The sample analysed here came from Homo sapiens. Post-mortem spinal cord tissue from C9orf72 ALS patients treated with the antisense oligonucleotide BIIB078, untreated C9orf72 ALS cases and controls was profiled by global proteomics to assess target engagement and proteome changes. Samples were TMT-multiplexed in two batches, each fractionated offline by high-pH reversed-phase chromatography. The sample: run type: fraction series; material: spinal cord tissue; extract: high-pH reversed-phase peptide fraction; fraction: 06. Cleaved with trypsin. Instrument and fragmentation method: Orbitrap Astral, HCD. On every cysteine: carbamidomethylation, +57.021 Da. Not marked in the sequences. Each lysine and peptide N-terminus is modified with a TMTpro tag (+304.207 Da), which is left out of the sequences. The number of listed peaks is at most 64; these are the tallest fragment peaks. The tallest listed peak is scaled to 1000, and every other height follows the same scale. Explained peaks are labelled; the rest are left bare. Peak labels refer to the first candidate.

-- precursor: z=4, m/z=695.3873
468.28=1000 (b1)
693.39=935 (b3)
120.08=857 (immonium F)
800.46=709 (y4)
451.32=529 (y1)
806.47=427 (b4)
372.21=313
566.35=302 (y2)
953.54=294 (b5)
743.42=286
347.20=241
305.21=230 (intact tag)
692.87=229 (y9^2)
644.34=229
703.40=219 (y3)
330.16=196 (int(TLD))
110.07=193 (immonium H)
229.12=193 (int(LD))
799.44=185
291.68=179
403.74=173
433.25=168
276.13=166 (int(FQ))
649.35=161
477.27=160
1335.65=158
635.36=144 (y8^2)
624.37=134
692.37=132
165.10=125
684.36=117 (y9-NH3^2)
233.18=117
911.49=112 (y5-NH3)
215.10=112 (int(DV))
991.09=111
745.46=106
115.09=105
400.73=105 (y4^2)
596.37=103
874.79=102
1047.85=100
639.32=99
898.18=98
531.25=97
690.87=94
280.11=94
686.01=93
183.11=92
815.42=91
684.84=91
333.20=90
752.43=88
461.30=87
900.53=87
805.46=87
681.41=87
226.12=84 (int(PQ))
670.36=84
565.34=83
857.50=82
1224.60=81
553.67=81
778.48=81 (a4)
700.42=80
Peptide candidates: {"YPQLFQVTLDVELQPHDK": "99%"}
Chemical formula: C116[13C]14H202N26[15N]4O36
Theoretical neutral mass: 2777.5249 Da
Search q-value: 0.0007
Source protein: Auxilin (DNAJC6, O75061)
Residues: 353-370
Taxon: Homo sapiens
Observed mass: 2777.520 Da